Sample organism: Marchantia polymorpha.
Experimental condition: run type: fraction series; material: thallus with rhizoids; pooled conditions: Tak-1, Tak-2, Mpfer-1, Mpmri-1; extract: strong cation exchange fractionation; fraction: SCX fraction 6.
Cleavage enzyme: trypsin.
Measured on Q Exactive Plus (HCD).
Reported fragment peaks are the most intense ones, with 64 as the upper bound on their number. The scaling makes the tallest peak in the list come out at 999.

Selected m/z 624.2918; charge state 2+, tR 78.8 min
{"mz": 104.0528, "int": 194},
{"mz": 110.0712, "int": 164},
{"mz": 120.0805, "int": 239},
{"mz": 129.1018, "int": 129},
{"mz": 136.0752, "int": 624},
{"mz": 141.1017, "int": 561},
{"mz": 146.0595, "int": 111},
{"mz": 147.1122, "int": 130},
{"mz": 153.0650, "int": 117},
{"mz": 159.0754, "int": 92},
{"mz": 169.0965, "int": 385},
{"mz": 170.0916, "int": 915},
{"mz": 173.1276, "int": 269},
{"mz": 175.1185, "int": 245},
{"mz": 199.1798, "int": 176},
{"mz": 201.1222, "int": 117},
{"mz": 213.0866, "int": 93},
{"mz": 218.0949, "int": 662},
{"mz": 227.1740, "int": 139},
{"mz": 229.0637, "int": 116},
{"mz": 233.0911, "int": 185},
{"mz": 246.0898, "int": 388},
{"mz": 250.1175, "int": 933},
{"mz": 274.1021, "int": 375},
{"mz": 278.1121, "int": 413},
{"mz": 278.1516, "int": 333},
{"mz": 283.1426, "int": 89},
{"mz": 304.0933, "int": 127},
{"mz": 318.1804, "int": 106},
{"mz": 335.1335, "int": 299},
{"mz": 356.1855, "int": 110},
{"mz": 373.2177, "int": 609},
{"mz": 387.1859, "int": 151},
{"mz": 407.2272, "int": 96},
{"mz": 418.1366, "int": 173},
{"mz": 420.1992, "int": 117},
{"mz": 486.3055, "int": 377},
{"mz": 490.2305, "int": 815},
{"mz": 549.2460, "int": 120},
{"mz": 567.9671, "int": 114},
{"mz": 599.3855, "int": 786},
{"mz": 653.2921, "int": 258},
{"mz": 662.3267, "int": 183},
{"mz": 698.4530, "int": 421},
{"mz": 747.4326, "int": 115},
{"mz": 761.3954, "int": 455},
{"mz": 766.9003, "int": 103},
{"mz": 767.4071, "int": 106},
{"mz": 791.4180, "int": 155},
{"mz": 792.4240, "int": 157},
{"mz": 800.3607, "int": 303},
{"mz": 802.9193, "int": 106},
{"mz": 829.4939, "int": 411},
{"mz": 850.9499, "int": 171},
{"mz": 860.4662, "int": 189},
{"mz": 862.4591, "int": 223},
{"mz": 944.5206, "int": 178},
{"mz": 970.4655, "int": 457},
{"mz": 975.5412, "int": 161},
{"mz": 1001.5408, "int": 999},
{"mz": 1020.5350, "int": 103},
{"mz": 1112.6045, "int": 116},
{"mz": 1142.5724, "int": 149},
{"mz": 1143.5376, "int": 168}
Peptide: NYGLFYPDMK
Match confidence: 99%
Alternatives: n/a
PTMs: none
Monoisotopic mass: 1246.5692 Da
Mass error: -0.2 ppm
Measured neutral mass: 1246.569 Da
Stretches of unproven order: N1-Y2, P7-D8
Labelled peaks: {"104.0528": "imm. M", "120.0805": "imm. F", "129.1018": "y_1-18", "136.0752": "imm. Y", "147.1122": "y_1", "250.1175": "a_2", "278.1121": "b_2", "278.1516": "y_2", "318.1804": "int GLF", "335.1335": "b_3", "490.2305": "y_4", "653.2921": "y_5", "800.3607": "y_6", "970.4655": "y_8"}
Probable co-eluting peptide: NMGDMVLLPTR (2+), giving y_1 175.1185, b_2 246.0898, y_3 373.2177, b_4 418.1366, y_5 599.3855, y_6 698.4530, y_7 829.4939, y_8 944.5206, y_9 1001.5408